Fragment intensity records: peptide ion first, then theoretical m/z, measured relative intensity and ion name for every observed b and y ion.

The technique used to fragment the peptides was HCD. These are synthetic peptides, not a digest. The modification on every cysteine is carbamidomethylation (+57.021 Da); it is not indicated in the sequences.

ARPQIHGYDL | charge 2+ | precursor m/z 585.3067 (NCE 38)
1038.51/4 b9
942.47/3 y8
923.48/1 b8
760.42/17 b7
703.40/24 b6
604.27/12 y5
566.34/100 b5
519.76/29 b9²⁺
462.25/6 b8²⁺
453.26/50 b4
380.71/80 b7²⁺
352.20/69 b6²⁺
325.20/2 b3
247.13/20 y2
228.15/21 b2
132.10/7 y1

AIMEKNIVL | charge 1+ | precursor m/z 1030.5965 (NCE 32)
899.50/25 b8
800.43/70 b7
687.35/100 b6
586.39/11 y5
573.31/18 b5
445.21/33 b4
316.17/29 b3
185.13/23 b2

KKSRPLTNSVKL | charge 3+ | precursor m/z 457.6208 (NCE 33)
1111.66/3 b10
1012.59/3 b9
621.88/17 y11²⁺
620.38/3 b11²⁺
557.83/13 y10²⁺
556.33/25 b10²⁺
506.80/25 b9²⁺
463.28/6 b8²⁺
260.20/19 y2
257.20/1 b2
132.10/12 y1
129.10/100 b2²⁺

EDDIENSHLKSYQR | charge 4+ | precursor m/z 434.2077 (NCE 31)
931.51/3 y7
794.45/24 y6
745.37/2 y12²⁺
687.86/8 y11²⁺
681.37/34 y5
631.32/100 y10²⁺
566.80/54 y9²⁺
553.27/60 y4
509.78/33 y8²⁺
466.26/41 y7²⁺
458.91/7 y11³⁺
421.21/7 y10³⁺
397.73/11 y6²⁺
378.20/9 y9³⁺
341.19/11 y5²⁺
340.19/7 y8³⁺
311.18/7 y7³⁺
303.18/16 y2
277.14/4 y4²⁺
175.12/12 y1

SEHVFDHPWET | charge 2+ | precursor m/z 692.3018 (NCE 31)
1167.52/4 y9
1135.50/3 b9
1030.46/22 y8
949.42/4 b8
931.39/29 y7
852.36/50 b7
784.33/9 y6
715.30/41 b6
669.30/8 y5
648.79/2 y10²⁺
632.77/24 b10²⁺
600.28/13 b5
584.26/24 y9²⁺
568.25/12 b9²⁺
532.24/53 y4
515.74/2 y8²⁺
475.21/8 b8²⁺
466.20/2 y7²⁺
453.21/44 b4
435.19/10 y3
426.69/25 b7²⁺
354.14/100 b3
217.08/7 b2
120.07/6 y1

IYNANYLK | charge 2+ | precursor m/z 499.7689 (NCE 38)
885.45/68 y7
739.34/6 b6
722.38/100 y6
608.34/53 y5
576.28/15 b5
537.30/51 y4
462.23/8 b4
423.26/75 y3
391.20/35 b3
277.15/36 b2
260.20/58 y2
147.11/97 y1

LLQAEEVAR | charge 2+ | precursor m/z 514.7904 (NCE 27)
915.49/8 y8
802.41/100 y7
674.35/86 y6
603.31/31 y5
555.31/1 b5
474.27/19 y4
458.25/18 y8²⁺
426.27/5 b4
401.71/35 y7²⁺
355.23/21 b3
345.22/13 y3
302.16/2 y5²⁺
246.16/18 y2
227.18/48 b2
175.12/6 y1

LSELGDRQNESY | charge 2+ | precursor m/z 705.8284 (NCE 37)
1297.57/37 y11
1229.58/4 b11
1210.53/26 y10
1142.54/15 b10
1081.49/52 y9
1013.50/14 b9
968.41/100 y8
911.39/13 y7
899.46/6 b8
796.36/33 y6
771.40/9 b7
615.30/5 b6
443.25/3 b4
330.17/26 b3
269.11/33 y2
201.12/31 b2
182.08/58 y1

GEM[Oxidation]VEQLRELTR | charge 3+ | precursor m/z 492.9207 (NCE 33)
645.85/57 y10²⁺
572.33/100 y9²⁺
522.79/66 y8²⁺
518.29/4 y4
458.27/23 y7²⁺
394.24/6 y6²⁺
389.25/4 y3
337.70/4 y5²⁺
334.11/8 b3
276.17/2 y2
187.07/20 b2
175.12/10 y1